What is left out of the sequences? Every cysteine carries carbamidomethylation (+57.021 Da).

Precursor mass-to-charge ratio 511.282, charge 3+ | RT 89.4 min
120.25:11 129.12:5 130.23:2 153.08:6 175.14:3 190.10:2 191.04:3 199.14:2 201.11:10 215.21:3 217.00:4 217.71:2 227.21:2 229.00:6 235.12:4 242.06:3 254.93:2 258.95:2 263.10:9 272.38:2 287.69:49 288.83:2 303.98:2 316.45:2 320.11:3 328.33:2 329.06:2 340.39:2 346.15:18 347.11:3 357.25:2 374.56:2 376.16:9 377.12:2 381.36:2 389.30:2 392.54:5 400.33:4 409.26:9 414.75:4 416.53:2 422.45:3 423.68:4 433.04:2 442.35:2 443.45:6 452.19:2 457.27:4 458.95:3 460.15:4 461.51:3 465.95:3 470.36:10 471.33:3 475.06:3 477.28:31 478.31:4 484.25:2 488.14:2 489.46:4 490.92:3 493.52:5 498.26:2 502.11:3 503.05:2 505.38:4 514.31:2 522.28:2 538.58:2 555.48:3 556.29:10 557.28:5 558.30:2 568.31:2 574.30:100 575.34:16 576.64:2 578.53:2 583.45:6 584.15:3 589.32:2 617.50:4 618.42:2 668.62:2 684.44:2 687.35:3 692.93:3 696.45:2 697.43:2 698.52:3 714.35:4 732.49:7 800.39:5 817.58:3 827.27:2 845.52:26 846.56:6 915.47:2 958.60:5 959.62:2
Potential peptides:
#1 FDILKDLLPMGNR	confident
Mods: none | Chemical formula: C69H114N18O19S | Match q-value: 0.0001 | Observed mass: 1530.824 Da | Order not shown by the fragments: L4-K5, G11-N12
Ion assignments: 175.14 is y1; 235.12 is a2; 263.10 is b2; 287.69 is y5(2+); 346.15 is y3; 376.16 is b3; 377.12 is b3+i; 477.28 is y4; 478.31 is y4+i; 556.29 is y5-18; 574.30 is y5; 575.34 is y5+i; 687.35 is y6; 692.93 is y12(2+); 732.49 is b6; 800.39 is y7; 845.52 is b7; 846.56 is b7+i; 915.47 is y8; 958.60 is b8; 959.62 is b8+i

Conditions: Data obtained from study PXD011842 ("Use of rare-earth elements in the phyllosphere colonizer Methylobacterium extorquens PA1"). The sample material stems from Methylorubrum extorquens PA1. Recorded for this sample: strain: PA1; material: bacterial cells; setting: in planta (Arabidopsis thaliana phyllosphere). Proteolysis: trypsin. Instrument used: Orbitrap Fusion. Fragmentation used: HCD. Fragment masses are of low resolution, good to about 0.5 m/z.